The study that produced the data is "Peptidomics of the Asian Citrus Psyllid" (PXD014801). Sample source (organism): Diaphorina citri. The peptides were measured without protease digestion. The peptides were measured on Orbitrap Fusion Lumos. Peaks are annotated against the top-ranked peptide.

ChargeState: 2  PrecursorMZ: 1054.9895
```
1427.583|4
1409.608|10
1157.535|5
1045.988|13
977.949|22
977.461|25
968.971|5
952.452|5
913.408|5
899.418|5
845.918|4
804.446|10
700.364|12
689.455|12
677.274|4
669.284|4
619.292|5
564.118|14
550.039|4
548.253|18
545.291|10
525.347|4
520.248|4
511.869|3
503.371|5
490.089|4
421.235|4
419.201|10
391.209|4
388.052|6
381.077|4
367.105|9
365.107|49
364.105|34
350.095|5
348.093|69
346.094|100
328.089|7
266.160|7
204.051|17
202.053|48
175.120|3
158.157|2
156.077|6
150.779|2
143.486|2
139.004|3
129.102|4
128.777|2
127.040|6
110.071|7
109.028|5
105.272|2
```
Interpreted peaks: {"110.071": "Imm-H", "156.077": "y1", "266.160": "y2-H2O", "391.209": "a4", "419.201": "b4", "421.235": "y3", "520.248": "a5", "548.253": "b5", "619.292": "b6", "700.364": "y6", "913.408": "b17++", "952.452": "y8", "977.461": "b18++", "1045.988": "precursor-H2O++", "1157.535": "b11", "1409.608": "b13"}
Top candidate: [Gln->pyro-Glu]-QAVHEATGHKDHDHAAHKH, very likely
Mods: cyclisation to pyroglutamate on the N-terminus
Calculated mass: 2107.9685 Da
Share of listed intensity explained: 22%
Cleavages seen: 8 of 18
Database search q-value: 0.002
Precursor neutral mass: 2107.964 Da
Stretches of unproven order: Q1-H4, T7-D11, H12-D13, H14-A16